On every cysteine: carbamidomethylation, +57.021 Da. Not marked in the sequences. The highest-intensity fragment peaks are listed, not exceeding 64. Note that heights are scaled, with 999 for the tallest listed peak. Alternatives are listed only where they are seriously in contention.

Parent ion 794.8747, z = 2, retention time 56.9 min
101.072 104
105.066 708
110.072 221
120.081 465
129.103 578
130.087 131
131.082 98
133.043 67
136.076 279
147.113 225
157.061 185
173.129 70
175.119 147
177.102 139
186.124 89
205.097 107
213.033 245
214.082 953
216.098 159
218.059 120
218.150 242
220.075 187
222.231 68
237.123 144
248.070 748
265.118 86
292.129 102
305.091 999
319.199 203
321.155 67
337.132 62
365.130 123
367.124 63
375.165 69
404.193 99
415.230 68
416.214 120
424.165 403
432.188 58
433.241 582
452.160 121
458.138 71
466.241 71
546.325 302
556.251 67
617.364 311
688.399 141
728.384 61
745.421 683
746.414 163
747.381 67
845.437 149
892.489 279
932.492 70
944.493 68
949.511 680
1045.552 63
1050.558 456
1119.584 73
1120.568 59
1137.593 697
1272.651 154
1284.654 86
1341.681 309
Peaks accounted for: [(147.113, "y1 +K"), (218.150, "y2 +A"), (319.199, "y3 +T"), (433.241, "y4 +N"), (546.325, "y5 +I"), (617.364, "y6 +A"), (688.399, "y7 +A"), (745.421, "y8 +G"), (892.489, "y9 +F"), (949.511, "y10 +G"), (1050.558, "y11 +T"), (1137.593, "y12 +S"), (1284.654, "y13 +F"), (1341.681, "y14 +G"), (248.070, "b2 +SC"), (305.091, "b3 +G"), (452.160, "b4 +F"), (129.103, "y1-H2O"), (130.087, "y1-NH3"), (415.230, "y4-H2O"), (416.214, "y4-NH3"), (932.492, "y10-NH3"), (1119.584, "y12-H2O"), (1120.568, "y12-NH3"), (220.075, "a2"), (424.165, "a4"), (177.102, "int GF-CO"), (205.097, "int GF"), (216.098, "int NT"), (218.059, "int CG"), (292.129, "int GFS"), (365.130, "int CGF"), (120.081, "imm. F"), (133.043, "imm. C(cam)")]
Matches: {"SCGFSTGFGAAINTAK": "secure"}
Modifications: only the fixed ones
Precursor error: -0.2 ppm
Matched intensity: 68%
Protein: Alcohol dehydrogenase 6 (ADH6, P28332)
Observed mass: 1587.735 Da
Stretches of unproven order: S1-C2

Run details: Taxonomy: Homo sapiens. Experimental condition: material: liver tissue; method: LC-MS/MS, Q Exactive HF. Fragmentation used: HCD.